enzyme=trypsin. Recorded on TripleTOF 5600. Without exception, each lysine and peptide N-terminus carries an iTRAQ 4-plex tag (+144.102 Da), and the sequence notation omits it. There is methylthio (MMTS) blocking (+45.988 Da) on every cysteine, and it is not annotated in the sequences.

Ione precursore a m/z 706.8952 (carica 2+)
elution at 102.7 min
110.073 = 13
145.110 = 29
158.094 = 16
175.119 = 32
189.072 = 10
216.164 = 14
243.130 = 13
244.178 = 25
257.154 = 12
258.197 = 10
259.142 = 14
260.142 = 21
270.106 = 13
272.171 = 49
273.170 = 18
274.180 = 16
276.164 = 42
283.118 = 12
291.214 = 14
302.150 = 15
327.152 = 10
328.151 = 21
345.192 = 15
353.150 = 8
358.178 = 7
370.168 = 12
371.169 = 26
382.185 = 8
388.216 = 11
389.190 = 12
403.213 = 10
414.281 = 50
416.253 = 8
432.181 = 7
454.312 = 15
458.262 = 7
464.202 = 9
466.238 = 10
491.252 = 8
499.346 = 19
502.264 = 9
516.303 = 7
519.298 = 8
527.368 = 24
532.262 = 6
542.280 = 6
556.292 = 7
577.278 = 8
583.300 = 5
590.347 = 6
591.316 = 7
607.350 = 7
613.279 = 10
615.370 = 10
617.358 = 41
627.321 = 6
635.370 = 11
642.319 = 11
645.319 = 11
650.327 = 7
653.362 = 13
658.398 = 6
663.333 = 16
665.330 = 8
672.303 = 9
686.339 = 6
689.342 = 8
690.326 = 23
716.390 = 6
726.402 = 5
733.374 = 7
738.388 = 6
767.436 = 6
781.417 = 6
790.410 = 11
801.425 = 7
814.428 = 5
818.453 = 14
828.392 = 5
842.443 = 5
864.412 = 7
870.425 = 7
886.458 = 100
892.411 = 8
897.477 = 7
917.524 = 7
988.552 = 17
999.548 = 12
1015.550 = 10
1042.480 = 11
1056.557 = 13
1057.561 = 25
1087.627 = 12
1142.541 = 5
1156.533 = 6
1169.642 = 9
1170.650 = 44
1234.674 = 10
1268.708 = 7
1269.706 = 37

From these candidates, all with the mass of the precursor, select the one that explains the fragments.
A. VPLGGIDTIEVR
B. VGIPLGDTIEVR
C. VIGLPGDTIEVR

VIGLPGDTIEVR, listed as C. Compare the matched b and y ions: 5 for A, 6 for B and 9 for C.

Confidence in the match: probable
Annotated peaks: 145.11 [whole tag], 158.09 [y1-NH3], 175.12 [y1], 244.18 [b1], 270.11 [int(PGD)], 358.18 [y6-NH3(2+)], 414.28 [b3], 527.37 [b4], 613.28 [int(PGDTIE)], 617.36 [y5], 886.46 [y8], 999.55 [y9], 1056.56 [y10], 1169.64 [y11]